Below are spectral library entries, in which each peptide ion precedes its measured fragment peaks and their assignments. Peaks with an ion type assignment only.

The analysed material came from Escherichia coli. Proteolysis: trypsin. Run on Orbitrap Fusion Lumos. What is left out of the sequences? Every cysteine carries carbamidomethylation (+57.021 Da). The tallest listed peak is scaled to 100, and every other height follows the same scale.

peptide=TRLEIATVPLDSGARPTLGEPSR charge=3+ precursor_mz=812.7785
<peak mz="175.1188" i="15"/> = y1
<peak mz="241.1292" i="14"/> = b2-NH3
<peak mz="245.1240" i="3"/> = y2-NH3
<peak mz="258.1555" i="4"/> = b2
<peak mz="326.1714" i="3"/> = int. PLD
<peak mz="342.1769" i="13"/> = y3-NH3
<peak mz="359.2035" i="35"/> = y3
<peak mz="472.2881" i="4"/> = a4
<peak mz="483.2566" i="7"/> = b4-NH3
<peak mz="500.2833" i="6"/> = b4
<peak mz="545.2672" i="4"/> = y5
<peak mz="605.3212" i="5"/> = y12-H2O++
<peak mz="605.8220" i="6"/> = y12-H2O++ isotope
<peak mz="614.3260" i="100"/> = y12++
<peak mz="767.4431" i="5"/> = b7-H2O
<peak mz="776.9054" i="14"/> = y15++
<peak mz="785.4553" i="10"/> = b7
<peak mz="806.7762" i="13"/> = p-H2O+++
<peak mz="826.4434" i="8"/> = y16++
<peak mz="856.4527" i="24"/> = y8
<peak mz="856.5262" i="8"/> = a8
<peak mz="876.9655" i="9"/> = y17++
<peak mz="884.5183" i="15"/> = b8
<peak mz="912.4847" i="10"/> = y18++
<peak mz="912.9881" i="15"/> = y18++ isotope
<peak mz="969.0250" i="14"/> = y19++
<peak mz="975.0442" i="4"/> = b19++
<peak mz="1033.5482" i="5"/> = y20++
<peak mz="1034.0511" i="8"/> = y20++ isotope
<peak mz="1039.5662" i="35"/> = b20++
<peak mz="1090.0908" i="14"/> = y21++
<peak mz="1123.0999" i="3"/> = b22-NH3++
<peak mz="1123.5874" i="7"/> = y11-NH3
<peak mz="1131.6107" i="3"/> = b22++
<peak mz="1209.6835" i="46"/> = b11
<peak mz="1325.6514" i="4"/> = y13-NH3
<peak mz="1535.7849" i="6"/> = y15-NH3
Assignment confidence: 99%